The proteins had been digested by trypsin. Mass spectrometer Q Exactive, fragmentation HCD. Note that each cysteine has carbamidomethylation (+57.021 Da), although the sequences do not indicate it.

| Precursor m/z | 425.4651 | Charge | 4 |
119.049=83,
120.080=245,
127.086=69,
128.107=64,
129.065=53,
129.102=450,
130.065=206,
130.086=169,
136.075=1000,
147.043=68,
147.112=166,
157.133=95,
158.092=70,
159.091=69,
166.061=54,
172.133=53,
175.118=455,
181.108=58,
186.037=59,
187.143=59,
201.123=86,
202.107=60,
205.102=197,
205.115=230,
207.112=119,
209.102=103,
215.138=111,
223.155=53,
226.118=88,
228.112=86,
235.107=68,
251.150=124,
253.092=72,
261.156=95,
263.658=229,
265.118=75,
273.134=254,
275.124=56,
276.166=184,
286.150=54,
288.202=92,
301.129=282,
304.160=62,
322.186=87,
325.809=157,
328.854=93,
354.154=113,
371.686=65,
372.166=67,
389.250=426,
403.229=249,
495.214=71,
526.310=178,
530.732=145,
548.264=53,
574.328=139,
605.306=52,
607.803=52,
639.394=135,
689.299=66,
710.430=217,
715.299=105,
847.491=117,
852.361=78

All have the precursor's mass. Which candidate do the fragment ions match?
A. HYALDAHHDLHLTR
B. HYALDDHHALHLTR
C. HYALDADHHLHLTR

The answer is B. Matched b and y ions by option: 11 for A, 17 for B and 11 for C.

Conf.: 0.99
What each peak is: y1 at 175.118 | y2 at 276.166 | y3 at 389.250 | y4 at 526.310 | y4^2 at 263.658 | y5 at 639.394 | y6 at 710.430 | y7 at 847.491 | y8^3 at 328.854 | y10^2 at 607.803 | b2 at 301.129 | b3 at 372.166 | b6 at 715.299 | b7 at 852.361 | b8^2 at 495.214 | b9^2 at 530.732 | b9^3 at 354.154 | y1-NH3 at 158.092 | a2 at 273.134 | int(HA-CO) at 181.108 | int(LT-CO) at 187.143 | int(YA-CO) at 207.112 | int(HA) at 209.102 | int(LT) at 215.138 | int(LH-CO) at 223.155 | int(YA) at 235.107 | int(LH) at 251.150 | int(DH) at 253.092 | int(HH) at 275.124 | int(HAL) at 322.186 | Y immonium at 136.075